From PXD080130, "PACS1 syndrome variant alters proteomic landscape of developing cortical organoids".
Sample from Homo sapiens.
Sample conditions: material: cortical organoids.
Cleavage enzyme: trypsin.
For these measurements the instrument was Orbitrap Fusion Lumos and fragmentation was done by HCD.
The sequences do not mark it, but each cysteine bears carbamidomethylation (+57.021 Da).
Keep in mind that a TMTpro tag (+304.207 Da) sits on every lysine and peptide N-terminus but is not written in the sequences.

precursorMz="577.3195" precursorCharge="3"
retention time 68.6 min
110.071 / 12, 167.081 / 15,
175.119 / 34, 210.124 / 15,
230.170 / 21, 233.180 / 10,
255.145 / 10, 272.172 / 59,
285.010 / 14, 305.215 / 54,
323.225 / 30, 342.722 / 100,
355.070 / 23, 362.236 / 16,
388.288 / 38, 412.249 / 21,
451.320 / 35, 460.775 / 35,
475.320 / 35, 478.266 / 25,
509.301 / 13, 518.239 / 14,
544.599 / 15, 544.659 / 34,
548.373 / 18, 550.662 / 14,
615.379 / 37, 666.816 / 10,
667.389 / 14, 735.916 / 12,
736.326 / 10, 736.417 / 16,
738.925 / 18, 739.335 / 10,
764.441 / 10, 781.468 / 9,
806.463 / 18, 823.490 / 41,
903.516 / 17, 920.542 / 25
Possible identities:
1) GLAS(ph)PPPGGALRPR, 99%
Modifications: phosphorylation on S4
Mass error: +0.3 ppm
Share of listed intensity explained: 47%
Species: Homo sapiens
Order not fixed by the main ion series: A3-S4, P7-R12
Peak labels: [(175.119, "y1"), (255.145, "y2-NH3"), (272.172, "y2"), (305.215, "tag ion"), (362.236, "b1"), (412.249, "y8(2+)"), (460.775, "y9(2+)"), (475.320, "b2"), (509.301, "y10(2+)"), (544.659, "precursor-H3PO4(3+)"), (615.379, "b4-H3PO4"), (806.463, "y8-NH3"), (823.490, "y8"), (903.516, "y9-NH3"), (920.542, "y9")]